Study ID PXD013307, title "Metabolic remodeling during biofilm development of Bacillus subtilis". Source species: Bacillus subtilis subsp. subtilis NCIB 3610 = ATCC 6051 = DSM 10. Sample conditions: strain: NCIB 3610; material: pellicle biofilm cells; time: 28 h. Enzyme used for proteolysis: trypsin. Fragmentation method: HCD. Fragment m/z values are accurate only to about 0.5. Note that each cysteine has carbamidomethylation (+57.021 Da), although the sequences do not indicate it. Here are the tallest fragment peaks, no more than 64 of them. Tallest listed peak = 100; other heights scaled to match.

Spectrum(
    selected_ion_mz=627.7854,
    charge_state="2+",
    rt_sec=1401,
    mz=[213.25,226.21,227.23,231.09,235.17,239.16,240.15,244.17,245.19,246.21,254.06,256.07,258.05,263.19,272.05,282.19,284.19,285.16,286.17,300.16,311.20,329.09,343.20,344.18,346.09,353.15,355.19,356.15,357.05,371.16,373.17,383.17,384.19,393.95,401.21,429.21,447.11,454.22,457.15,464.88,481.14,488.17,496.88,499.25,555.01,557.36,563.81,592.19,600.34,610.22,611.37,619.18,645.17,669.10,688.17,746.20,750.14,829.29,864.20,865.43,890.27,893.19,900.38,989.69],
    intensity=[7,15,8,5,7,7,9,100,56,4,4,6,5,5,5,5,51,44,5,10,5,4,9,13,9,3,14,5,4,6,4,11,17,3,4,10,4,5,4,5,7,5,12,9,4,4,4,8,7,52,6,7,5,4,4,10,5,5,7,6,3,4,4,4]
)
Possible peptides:
#1 FDKNDFDEPK	99%
Elemental formula: C56H79N13O20
Mass error: -0.1 ppm
Share of listed intensity explained: 26%
Cleavages seen: 3 of 9
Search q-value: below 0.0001
Precursor neutral mass: 1253.556 Da
Labelled peaks: 244.17 y2, 496.88 y8(2+), 263.19 b2, 384.19 b6(2+), 226.21 y2-H2O, 355.19 y3-H2O, 235.17 a2, 592.19 a5